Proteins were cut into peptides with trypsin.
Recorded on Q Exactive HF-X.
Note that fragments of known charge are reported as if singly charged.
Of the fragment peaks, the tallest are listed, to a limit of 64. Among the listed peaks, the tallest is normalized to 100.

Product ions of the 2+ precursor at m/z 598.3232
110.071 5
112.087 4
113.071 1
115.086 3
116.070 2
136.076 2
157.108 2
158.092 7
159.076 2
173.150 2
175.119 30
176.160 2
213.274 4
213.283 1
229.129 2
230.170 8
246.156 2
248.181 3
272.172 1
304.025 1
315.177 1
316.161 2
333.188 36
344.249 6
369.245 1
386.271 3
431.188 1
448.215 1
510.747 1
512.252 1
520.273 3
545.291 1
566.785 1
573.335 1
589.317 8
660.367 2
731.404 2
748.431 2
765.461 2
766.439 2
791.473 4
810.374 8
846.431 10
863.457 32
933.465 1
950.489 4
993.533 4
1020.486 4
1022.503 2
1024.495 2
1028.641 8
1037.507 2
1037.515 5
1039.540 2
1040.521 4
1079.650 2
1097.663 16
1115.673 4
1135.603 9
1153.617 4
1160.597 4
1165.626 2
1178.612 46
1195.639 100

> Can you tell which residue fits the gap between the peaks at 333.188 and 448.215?
A gap of 115.027 fits asparagine (N) with deamidation, residue mass 115.027.

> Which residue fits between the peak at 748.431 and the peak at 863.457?
It works out to 115.026, which fits asparagine (N) with deamidation (residue mass 115.027).

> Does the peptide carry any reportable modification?
Yes, the peptide carries a TMT 6/10/11-plex tag on the N-terminus and deamidation on N6.

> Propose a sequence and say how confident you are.
(tmt)-RGFSAN(deam)SAR, very high

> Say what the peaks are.
112.09 [imm(R-NH3)] | 157.11 [y1-H2O] | 158.09 [y1-NH3] | 175.12 [y1] | 229.13 [y2-NH3] | 230.17 [whole tag] | 246.16 [y2] | 315.18 [y3-H2O] | 316.16 [y3-NH3] | 333.19 [y3] | 386.27 [b1] | 431.19 [y4-NH3] | 448.22 [y4] | 573.34 [b3-NH3] | 589.32 [prec-H2O 2+] | 660.37 [b4-NH3] | 731.40 [b5-NH3] | 748.43 [b5] | 810.37 [y8] | 846.43 [b6-NH3] | 863.46 [b6] | 933.47 [b7-NH3] | 950.49 [b7] | 1195.64 [prec]

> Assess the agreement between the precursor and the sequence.
Against the calculated m/z of 598.3227, the error is +0.9 ppm.

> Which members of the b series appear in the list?
b1, b5, b6 and b7.